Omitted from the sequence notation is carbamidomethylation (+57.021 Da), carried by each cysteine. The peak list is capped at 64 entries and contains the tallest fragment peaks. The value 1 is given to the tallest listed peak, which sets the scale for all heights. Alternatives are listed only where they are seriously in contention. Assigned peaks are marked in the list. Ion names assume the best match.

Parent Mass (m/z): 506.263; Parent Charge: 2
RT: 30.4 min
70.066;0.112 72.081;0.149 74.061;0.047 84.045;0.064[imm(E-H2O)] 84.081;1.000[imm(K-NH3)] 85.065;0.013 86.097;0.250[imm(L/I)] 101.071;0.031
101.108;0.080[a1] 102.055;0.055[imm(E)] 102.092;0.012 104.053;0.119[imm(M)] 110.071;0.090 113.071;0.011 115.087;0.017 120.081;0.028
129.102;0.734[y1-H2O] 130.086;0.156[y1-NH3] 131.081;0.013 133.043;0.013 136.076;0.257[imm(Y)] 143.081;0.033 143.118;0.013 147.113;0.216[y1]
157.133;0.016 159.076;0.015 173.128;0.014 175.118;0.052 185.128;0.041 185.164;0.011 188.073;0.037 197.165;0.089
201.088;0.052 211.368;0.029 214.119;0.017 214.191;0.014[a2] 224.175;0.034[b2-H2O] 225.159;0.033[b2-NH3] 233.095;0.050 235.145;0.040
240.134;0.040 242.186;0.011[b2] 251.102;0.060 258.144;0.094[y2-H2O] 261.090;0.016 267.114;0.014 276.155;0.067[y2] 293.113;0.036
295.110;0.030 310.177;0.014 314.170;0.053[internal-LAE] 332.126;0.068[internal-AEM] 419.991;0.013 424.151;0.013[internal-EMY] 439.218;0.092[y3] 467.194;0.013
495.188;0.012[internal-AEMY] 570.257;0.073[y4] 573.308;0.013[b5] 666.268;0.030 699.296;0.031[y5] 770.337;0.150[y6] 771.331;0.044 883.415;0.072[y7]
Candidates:
  KLAEMYEK (confidence 99%)
Calculated mass: 1010.5107 Da
Cleavages seen: 7 of 7
Neutral mass: 1010.511 Da

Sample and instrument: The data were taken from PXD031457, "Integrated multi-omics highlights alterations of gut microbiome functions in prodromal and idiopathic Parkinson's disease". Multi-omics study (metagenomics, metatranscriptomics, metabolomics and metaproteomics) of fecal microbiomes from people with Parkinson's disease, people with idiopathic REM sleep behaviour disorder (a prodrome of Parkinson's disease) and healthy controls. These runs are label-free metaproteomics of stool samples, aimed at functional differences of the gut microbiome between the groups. Experimental condition: organism: human gut metagenome; material: feces. Protease for the digest: trypsin. The instrument in this experiment was Q Exactive HF.